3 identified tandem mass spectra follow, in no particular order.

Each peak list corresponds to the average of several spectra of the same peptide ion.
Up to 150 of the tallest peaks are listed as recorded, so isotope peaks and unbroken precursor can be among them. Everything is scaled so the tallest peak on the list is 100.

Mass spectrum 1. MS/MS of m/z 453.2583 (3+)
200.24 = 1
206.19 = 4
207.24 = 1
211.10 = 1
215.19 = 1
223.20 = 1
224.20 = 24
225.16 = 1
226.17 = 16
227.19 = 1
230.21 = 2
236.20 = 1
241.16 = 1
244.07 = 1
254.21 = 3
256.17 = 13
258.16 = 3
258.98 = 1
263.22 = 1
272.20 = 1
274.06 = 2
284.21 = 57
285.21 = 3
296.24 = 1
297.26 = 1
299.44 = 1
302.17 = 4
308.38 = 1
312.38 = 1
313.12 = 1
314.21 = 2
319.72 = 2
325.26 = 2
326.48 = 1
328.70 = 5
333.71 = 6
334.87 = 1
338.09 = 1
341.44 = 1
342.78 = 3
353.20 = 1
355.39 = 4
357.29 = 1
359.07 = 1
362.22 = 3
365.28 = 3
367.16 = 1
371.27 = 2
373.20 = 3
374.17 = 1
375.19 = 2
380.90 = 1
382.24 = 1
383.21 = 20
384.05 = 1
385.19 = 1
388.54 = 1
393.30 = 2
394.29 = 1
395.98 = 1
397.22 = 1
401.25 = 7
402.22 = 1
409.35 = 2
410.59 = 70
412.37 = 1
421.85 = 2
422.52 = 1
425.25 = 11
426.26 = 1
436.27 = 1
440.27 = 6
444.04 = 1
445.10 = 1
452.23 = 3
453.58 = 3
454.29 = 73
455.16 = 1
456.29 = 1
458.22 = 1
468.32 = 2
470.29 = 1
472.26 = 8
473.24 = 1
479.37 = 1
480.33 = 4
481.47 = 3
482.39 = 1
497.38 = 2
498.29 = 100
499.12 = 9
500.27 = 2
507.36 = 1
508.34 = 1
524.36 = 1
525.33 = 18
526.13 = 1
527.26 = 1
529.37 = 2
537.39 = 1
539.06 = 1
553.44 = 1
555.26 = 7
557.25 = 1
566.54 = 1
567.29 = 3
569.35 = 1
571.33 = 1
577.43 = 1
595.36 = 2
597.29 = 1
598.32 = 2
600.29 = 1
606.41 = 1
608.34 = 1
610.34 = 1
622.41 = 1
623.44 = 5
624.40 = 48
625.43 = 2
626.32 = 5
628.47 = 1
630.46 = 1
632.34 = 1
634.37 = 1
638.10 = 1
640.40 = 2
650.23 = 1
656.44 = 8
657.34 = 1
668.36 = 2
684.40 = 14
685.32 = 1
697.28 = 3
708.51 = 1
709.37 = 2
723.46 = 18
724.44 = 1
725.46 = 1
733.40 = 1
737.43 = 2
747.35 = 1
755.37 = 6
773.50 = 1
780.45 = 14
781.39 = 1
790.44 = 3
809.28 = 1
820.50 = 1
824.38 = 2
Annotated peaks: 498.29 (y4), 595.36 (y5), 284.21 (b3), 230.21 (y2-H2O), 362.22 (y3-NH3), 480.33 (y4-H2O), 472.26 (y9-H2O(2+)), 256.17 (a3), 499.12 (y4 isotope)
Sequence: IIGIHGGDPL(+6)MTK (very likely)
Modifications: a heavy SILAC label on L10
Theoretical neutral mass: 1356.7531 Da
Backbone bonds with an ion: 3 of 12
Source protein: Hydroxyethylthiazole kinase (thiM, P76423)
Residues whose order the peaks leave open: I1-G3, I4-D8, L10-K13

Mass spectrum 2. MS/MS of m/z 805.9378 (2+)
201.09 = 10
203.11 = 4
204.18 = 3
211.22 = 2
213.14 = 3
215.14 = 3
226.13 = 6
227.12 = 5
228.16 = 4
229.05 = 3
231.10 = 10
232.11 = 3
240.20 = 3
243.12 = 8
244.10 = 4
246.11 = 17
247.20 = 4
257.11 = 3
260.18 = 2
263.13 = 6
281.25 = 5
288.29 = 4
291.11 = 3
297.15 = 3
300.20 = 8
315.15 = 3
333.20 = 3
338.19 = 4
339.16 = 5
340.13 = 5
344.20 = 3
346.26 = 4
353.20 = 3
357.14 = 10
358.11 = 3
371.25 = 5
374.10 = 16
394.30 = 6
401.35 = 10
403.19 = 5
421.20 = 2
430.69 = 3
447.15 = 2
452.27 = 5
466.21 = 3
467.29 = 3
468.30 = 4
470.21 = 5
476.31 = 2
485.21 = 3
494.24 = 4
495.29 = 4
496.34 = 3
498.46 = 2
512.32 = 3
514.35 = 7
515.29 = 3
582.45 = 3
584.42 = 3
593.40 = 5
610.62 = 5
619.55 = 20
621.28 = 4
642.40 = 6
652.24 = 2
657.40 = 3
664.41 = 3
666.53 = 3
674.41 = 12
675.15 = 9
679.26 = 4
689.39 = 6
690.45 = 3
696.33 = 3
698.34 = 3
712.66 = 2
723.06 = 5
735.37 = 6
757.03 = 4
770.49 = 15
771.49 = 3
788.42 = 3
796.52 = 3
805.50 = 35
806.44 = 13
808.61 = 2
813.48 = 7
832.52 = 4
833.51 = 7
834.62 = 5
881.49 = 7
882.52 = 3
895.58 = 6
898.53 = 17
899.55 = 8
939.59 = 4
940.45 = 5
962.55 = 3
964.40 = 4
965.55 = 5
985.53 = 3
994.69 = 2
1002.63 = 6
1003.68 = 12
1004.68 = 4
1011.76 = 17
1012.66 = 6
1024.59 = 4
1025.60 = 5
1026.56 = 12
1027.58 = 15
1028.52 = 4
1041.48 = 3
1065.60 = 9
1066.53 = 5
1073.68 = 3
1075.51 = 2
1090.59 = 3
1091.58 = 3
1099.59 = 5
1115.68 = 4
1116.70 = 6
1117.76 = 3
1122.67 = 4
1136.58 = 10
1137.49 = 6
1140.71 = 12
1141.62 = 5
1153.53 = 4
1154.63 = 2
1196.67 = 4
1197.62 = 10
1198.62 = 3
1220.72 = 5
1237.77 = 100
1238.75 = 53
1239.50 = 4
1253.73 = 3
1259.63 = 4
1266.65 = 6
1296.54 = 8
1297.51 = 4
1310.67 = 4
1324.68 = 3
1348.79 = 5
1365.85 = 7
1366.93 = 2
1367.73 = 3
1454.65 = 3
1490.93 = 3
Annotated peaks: 288.29 (y2), 401.35 (y3), 514.35 (y4), 642.40 (y5), 770.49 (y6), 898.53 (y7), 1011.76 (y8), 1140.71 (y9), 1237.77 (y10), 619.55 (y10(2+)), 1365.85 (y11), 246.11 (b2), 374.10 (b3), 1122.67 (y9-H2O), 1220.72 (y10-NH3), 1348.79 (y11-NH3), 674.41 (y11-H2O(2+)), 357.14 (b3-NH3), 696.33 (b6-NH3), 346.26 (a3), 358.11 (b3-NH3 isotope), 515.29 (y4 isotope), 771.49 (y6 isotope), 899.55 (y7 isotope), 1012.66 (y8 isotope), 1141.62 (y9 isotope), 1238.75 (y10 isotope), 1366.93 (y11 isotope)
Sequence: MNQPELQQQLLLR (near certain)
Modifications: none
Theoretical neutral mass: 1609.8610 Da
Backbone bonds with an ion: 10 of 12
Source protein: Phage T7 exclusion protein (pifA, P96329)
Residues whose order the peaks leave open: M1-N2, L12-R13

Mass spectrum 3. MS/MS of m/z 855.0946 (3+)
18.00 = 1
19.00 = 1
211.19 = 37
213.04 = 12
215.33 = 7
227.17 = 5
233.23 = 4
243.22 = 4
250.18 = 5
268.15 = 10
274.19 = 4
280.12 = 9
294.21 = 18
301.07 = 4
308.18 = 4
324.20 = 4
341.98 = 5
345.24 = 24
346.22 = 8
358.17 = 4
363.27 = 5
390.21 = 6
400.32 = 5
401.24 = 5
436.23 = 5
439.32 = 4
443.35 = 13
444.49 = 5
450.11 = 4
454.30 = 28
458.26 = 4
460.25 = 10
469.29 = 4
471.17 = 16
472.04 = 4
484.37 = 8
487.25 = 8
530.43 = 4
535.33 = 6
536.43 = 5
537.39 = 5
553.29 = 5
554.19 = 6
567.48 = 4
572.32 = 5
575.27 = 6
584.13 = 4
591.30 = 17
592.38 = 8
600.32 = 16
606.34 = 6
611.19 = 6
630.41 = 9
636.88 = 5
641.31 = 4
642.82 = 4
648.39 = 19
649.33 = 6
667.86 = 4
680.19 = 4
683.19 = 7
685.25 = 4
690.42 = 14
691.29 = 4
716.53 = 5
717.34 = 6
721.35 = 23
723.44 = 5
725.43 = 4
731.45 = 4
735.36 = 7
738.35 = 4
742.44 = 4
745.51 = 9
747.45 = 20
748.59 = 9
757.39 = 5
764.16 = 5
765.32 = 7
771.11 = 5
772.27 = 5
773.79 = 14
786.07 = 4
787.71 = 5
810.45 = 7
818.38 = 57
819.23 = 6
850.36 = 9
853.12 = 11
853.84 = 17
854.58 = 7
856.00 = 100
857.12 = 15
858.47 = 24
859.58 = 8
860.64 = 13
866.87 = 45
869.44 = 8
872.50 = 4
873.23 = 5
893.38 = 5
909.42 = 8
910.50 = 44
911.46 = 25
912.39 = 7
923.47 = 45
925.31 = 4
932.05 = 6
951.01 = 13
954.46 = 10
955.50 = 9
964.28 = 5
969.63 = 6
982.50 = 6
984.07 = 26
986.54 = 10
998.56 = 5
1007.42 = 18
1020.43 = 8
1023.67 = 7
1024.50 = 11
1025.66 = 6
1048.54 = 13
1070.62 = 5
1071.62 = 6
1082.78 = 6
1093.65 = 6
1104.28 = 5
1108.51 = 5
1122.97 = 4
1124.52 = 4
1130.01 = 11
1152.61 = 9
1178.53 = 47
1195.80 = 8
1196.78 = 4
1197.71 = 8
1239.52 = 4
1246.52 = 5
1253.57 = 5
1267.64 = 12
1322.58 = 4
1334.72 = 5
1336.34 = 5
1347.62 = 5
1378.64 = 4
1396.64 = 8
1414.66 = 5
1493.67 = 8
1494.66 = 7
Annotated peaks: 274.19 (y2), 345.24 (y3), 460.25 (y4), 591.30 (y5), 690.42 (y6), 910.50 (y8), 1023.67 (y9), 1152.61 (y10), 1267.64 (y11), 1396.64 (y12), 1493.67 (y13), 747.45 (y13(2+)), 401.24 (b4), 648.39 (b6), 745.51 (b7), 858.47 (b8), 1070.62 (b10), 771.11 (b14(2+)), 1378.64 (y12-H2O), 738.35 (y13-H2O(2+)), 268.15 (b3-H2O), 630.41 (b6-H2O), 818.38 (b15-H2O(2+)), 592.38 (y5 isotope), 649.33 (b6 isotope), 691.29 (y6 isotope), 859.58 (b8 isotope), 911.46 (y8 isotope), 1494.66 (y13 isotope)
Sequence: ADVDKL(+6)PIPDPEDELGYVMN(deam)AVR (near certain)
Modifications: a heavy SILAC label on L6 and deamidation on N20
Theoretical neutral mass: 2562.2619 Da
Backbone bonds with an ion: 15 of 22
Source protein: Uroporphyrinogen decarboxylase (hemE, P29680)
Residues whose order the peaks leave open: A1-D4, K5-L6, P9-D10, G16-Y17, V22-R23

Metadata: Sample organism: Escherichia coli. Method used for fragmentation: HCD. Low-resolution MS/MS; allow 0.5 m/z on fragment masses.